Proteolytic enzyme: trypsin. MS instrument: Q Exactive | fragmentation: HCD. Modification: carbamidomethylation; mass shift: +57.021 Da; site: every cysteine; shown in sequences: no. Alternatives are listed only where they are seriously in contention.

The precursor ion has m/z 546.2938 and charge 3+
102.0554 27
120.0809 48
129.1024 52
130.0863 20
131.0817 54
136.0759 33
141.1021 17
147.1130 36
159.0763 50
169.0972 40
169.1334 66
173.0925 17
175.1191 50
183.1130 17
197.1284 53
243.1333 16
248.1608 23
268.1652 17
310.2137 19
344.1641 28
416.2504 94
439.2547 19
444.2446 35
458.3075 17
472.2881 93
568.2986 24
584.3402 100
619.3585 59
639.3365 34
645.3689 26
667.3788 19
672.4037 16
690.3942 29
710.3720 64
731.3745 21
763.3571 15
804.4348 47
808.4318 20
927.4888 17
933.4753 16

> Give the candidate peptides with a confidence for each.
PVLEEAAPVM[+15.9949]PAPATK, 99%

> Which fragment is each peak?
  102.0554 E immonium
  129.1024 y1-H2O
  130.0863 y1-NH3
  141.1021 internal AP-CO
  147.1130 y1
  169.0972 internal AP
  169.1334 a2
  173.0925 internal AT
  197.1284 b2
  243.1333 internal LE
  248.1608 y2
  268.1652 internal APV
  310.2137 b3
  344.1641 internal PVM[+15.9949]
  416.2504 y4
  439.2547 b4
  568.2986 b5
  584.3402 y6
  639.3365 b6
  667.3788 y7-CH4SO
  710.3720 b7
  731.3745 y7
  927.4888 y9

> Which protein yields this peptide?
Uncharacterized protein (D9Q98_010223, A0A9D4TJV9), residues 235 to 250.

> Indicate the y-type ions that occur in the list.
y1, y2, y4, y6, y7 and y9.